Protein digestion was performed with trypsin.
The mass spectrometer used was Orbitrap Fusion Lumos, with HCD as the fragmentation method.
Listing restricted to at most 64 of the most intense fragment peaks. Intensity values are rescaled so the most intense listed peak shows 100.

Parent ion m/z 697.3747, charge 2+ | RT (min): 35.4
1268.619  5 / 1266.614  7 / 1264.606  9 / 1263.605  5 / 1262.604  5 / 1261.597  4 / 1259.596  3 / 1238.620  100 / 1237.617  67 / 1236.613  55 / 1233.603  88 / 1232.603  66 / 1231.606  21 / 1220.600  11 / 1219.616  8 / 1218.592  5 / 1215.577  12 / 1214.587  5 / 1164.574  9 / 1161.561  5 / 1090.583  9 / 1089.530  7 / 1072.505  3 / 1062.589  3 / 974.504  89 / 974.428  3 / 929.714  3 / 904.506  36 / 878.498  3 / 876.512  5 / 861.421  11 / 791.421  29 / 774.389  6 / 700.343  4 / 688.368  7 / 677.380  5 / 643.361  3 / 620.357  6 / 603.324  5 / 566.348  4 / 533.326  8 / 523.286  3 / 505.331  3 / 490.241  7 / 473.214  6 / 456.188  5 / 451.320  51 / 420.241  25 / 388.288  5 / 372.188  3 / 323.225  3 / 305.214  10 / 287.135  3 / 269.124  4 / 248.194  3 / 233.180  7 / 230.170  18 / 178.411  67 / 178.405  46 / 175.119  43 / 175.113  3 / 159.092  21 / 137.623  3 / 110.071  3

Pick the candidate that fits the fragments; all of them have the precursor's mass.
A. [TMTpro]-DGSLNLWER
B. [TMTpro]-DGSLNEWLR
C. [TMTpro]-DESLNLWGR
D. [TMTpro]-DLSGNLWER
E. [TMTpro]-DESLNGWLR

Option: D; peptide: [TMTpro]-DLSGNLWER. Matched b and y fragment ions: 10 for A, 7 for B, 4 for C, 14 for D and 4 for E.

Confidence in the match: very high
Peak labels:
W immonium	159.092
y1	175.119
y2-17	287.135
tag ion	305.214
internal LSGN	372.188
b1	420.241
y3-17	473.214
y3	490.241
a2	505.331
b2	533.326
y4	603.324
b3	620.357
b4	677.380
precursor-18^2	688.368
y5-17	700.343
y6	774.389
b5	791.421
y7	861.421
a6	876.512
b6	904.506
y8	974.504
a7	1062.589
b7	1090.583
b8	1219.616